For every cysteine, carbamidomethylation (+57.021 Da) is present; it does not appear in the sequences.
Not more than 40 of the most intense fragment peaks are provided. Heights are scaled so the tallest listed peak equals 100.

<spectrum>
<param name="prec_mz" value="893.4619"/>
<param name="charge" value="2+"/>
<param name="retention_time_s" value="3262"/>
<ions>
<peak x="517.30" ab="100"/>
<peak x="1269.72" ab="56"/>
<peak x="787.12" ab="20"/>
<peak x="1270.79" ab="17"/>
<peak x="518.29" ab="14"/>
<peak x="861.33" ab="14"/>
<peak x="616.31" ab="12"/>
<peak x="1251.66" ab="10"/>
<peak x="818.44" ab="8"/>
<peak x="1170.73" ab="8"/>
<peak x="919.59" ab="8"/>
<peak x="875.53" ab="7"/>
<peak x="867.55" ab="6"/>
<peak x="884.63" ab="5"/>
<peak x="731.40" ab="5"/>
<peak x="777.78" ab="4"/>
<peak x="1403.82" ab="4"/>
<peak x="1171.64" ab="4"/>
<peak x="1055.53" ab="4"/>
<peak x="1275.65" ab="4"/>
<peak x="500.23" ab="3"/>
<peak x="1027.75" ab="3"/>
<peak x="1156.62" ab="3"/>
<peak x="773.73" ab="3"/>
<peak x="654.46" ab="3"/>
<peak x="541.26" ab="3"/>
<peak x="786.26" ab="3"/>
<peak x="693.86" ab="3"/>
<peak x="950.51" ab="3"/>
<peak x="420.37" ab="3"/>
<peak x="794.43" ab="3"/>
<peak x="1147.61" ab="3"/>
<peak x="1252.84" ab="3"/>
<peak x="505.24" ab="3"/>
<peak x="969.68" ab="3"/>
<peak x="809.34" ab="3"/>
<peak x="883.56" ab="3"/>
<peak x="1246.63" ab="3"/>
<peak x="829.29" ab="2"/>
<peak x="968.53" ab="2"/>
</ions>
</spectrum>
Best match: VVLAGAQDLTSDVPMNR
Estimated confidence: secure
Other contenders: nothing close
Chemical formula: C75H128N22O26S; Error: +0.1 ppm; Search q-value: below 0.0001; Neutral mass: 1784.909 Da; Order not shown by the fragments: L3-A4, G5-A6, D8-L9, M15-R17
Annotated peaks:
517.30: y4
1269.72: b13
1270.79: b13 isotope
518.29: y4 isotope
616.31: y5
1251.66: b13-18
818.44: y7
1170.73: b12
919.59: y8
867.55: b9
884.63: p-18(2+)
731.40: y6
1403.82: y13
1171.64: b12 isotope
1055.53: b11
1275.65: y11
500.23: y4-17
950.51: b10-18
420.37: y3
794.43: y15(2+)
1147.61: y10
968.53: b10

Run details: Organism of origin: Cutibacterium granulosum DSM 20700. Protein digestion was performed with trypsin. The instrument was Orbitrap Fusion Lumos, and the fragmentation method was CID. Fragments were measured at unit resolution, so match them within 0.5 m/z.